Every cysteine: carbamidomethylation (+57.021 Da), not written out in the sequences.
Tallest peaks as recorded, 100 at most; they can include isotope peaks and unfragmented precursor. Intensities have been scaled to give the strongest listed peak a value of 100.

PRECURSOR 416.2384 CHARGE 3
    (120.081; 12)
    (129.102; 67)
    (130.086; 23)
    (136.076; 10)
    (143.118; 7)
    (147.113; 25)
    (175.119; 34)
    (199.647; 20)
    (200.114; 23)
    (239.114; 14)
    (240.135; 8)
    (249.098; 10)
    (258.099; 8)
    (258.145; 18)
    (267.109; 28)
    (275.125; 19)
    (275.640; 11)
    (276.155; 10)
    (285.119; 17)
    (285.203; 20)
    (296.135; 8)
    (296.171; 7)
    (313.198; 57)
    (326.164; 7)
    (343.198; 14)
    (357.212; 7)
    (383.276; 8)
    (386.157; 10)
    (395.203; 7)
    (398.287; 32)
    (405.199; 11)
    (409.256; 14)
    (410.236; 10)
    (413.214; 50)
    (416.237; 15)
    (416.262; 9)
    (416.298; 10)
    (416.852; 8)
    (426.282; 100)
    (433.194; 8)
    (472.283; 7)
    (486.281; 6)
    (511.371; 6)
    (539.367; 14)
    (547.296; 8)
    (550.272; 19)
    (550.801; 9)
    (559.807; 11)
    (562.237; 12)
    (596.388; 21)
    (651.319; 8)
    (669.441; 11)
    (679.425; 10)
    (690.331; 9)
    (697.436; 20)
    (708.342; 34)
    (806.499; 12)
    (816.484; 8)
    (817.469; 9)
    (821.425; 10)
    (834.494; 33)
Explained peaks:
- 147.113: y1
- 276.155: y2
- 413.214: y3
- 550.272: y4
- 275.640: y4++
- 651.319: y5
- 326.164: y5++
- 708.342: y6
- 821.425: y7
- 200.114: b1
- 313.198: b2
- 426.282: b3
- 539.367: b4
- 596.388: b5
- 697.436: b6
- 834.494: b7
- 486.281: b8++
- 550.801: b9++
- 129.102: y1-H2O
- 130.086: y1-NH3
- 258.145: y2-H2O
- 395.203: y3-H2O
- 690.331: y6-H2O
- 296.171: b2-NH3
- 409.256: b3-NH3
- 679.425: b6-H2O
- 816.484: b7-H2O
- 817.469: b7-NH3
- 285.203: a2
- 398.287: a3
- 511.371: a4
- 669.441: a6
- 806.499: a7
- 410.236: precursor-H2O+++
- 416.237: precursor+++
- 239.114: internal TH
- 249.098: internal HE-H2O
- 267.109: internal HE
- 275.125: internal HH
- 296.135: internal GTH
- 433.194: internal GTHH
Possible peptides:
  [Carbamyl]-RIILGTHHEK	99%
Formula: C54H91N19O15
Calculated mass: 1245.6942 Da
Mass error: -0.7 ppm
Explained intensity: 78%
Protein: Huntingtin-interacting protein 1-related protein (HIP1R, O75146)
Residues: 53-62
Order not shown by the fragments: none

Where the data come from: Source organism: Homo sapiens. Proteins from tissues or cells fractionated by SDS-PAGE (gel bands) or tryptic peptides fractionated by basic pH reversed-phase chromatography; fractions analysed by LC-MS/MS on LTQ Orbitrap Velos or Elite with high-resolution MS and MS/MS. Enzyme used for proteolysis: trypsin. Ion dissociation was performed by HCD.